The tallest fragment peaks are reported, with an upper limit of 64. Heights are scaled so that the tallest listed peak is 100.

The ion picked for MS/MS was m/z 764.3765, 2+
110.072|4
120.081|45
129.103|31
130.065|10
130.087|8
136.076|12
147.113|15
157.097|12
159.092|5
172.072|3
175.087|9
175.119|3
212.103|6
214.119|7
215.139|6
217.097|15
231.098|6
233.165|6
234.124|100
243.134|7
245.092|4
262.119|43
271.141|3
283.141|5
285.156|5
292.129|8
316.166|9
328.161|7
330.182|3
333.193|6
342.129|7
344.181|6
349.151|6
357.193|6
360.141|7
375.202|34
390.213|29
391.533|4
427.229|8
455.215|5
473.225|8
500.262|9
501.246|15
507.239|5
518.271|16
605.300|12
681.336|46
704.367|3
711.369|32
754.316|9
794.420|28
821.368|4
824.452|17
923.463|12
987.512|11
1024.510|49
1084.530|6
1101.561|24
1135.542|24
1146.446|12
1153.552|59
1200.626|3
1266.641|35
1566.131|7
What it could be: {"NFIETEIYQGWK": "99%"}
Monoisotopic mass: 1526.7405 Da | Precursor error: -1.4 ppm | Bonds covered: 10 of 11 | Measured neutral mass: 1526.738 Da | Order not fixed by the main ion series: N1-F2
Assigned peaks:
120.081: immonium F
129.103: y1-H2O+
130.087: y1-NH3+
136.076: immonium Y
147.113: y1+
159.092: immonium W
215.139: internal-IE-CO
231.098: internal-ET
234.124: a2+
243.134: internal-IE
245.092: b2-NH3+
262.119: b2+
292.129: internal-YQ
316.166: y2-NH3+
333.193: y2+
342.129: internal-ETE-H2O
344.181: internal-IET
349.151: internal-YQG
357.193: b3-H2O+
360.141: internal-ETE
375.202: b3+
390.213: y3+
473.225: internal-IETE
500.262: y4-H2O+
501.246: y4-NH3+
518.271: y4+
681.336: y5+
794.420: y6+
923.463: y7+
1024.510: y8+
1135.542: y9-H2O+
1153.552: y9+
1266.641: y10+

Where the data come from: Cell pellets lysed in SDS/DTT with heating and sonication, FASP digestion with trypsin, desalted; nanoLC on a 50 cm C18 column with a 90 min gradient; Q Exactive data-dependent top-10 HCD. Sample details: organism: Treponema phagedenis; material: cell pellet. Cleaved with trypsin. The peptides were measured on Q Exactive.